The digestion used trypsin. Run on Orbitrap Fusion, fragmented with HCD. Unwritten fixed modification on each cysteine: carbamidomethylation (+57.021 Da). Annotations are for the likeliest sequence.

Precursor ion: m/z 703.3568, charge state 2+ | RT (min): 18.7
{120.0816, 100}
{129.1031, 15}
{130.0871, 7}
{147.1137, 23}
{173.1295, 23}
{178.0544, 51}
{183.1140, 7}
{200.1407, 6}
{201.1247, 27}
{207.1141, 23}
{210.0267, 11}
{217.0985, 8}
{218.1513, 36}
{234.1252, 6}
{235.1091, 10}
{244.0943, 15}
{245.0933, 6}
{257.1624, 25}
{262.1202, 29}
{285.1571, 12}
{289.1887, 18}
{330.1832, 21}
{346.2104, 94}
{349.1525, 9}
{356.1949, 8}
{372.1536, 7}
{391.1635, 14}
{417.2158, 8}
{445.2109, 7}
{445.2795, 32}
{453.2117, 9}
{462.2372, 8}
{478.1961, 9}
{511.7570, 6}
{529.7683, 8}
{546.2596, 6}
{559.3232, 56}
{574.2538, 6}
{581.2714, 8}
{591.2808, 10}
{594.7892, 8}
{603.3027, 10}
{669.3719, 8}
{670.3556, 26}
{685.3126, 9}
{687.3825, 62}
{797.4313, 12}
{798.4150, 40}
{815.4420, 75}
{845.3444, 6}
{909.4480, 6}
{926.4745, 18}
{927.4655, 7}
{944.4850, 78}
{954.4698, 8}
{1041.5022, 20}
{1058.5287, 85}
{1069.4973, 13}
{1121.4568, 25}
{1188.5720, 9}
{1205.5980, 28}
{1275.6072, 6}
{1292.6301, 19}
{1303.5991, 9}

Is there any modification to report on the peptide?
Negative.

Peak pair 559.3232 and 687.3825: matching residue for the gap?
They sit 128.0593 apart, and that matches glutamine (Q) (residue mass 128.0586).

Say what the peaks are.
120.08 -> immonium F; 346.21 -> y4; 1058.53 -> y10; 944.49 -> y9; 815.44 -> y8; 687.38 -> y7; 559.32 -> y6; 798.42 -> y8-NH3; 218.15 -> y2; 445.28 -> y5; 262.12 -> int. FN; 1205.60 -> y11; 201.12 -> b2; 670.36 -> y7-NH3; 207.11 -> int. SF-CO; 173.13 -> a2; 147.11 -> y1; 330.18 -> b3-H2O; 1041.50 -> y10-NH3; 1292.63 -> y12; 926.47 -> y9-H2O; 289.19 -> y3; 129.10 -> y1-H2O; 244.09 -> int. NE; 391.16 -> int. FNE; 603.30 -> y11++; 591.28 -> b5; 235.11 -> int. SF; 1188.57 -> b11; 478.20 -> int. SFNE; 349.15 -> int. SFN; 217.10 -> int. SF-H2O; 594.79 -> y11-NH3++; 462.24 -> b4; 529.77 -> y10++; 372.15 -> int. NEQ; 130.09 -> y1-NH3; 183.11 -> b2-H2O; 445.21 -> b4-NH3; 927.47 -> y9-NH3; 234.13 -> int. FN-CO; 1275.61 -> y12-NH3; 574.25 -> b5-NH3; 200.14 -> y2-H2O

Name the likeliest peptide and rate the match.
- LSFNEQQNVGAAK [very high]

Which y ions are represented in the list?
y1, y2, y3, y4, y5, y6, y7, y8, y9, y10, y11 and y12.